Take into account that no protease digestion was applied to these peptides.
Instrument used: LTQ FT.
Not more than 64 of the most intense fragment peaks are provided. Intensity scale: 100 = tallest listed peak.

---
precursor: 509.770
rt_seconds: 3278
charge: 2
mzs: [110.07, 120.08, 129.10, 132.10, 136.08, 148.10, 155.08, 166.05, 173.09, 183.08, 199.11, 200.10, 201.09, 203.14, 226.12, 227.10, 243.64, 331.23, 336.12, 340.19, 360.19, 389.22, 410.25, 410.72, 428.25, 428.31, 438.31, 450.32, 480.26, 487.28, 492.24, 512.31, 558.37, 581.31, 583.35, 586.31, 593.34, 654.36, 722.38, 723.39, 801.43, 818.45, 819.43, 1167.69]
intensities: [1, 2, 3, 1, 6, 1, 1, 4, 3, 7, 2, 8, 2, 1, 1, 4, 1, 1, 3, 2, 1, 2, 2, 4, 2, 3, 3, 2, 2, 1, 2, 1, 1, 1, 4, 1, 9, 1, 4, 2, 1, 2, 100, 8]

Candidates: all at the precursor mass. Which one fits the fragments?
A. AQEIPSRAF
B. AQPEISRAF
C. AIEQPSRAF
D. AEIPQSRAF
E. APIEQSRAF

Answer: B, AQPEISRAF. Matched b and y ions: 3 for A, 5 for B, 1 for C, 3 for D and 1 for E.

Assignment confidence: very strong
Peak labels:
y(4)	480.26
y(5)	593.34
y(6)	722.38
y(7)	819.43
b(2)	200.10
b(2)-17	183.08
int PE-28	199.11
int QP	226.12
int PE	227.10
int PEI	340.19
imm F	120.08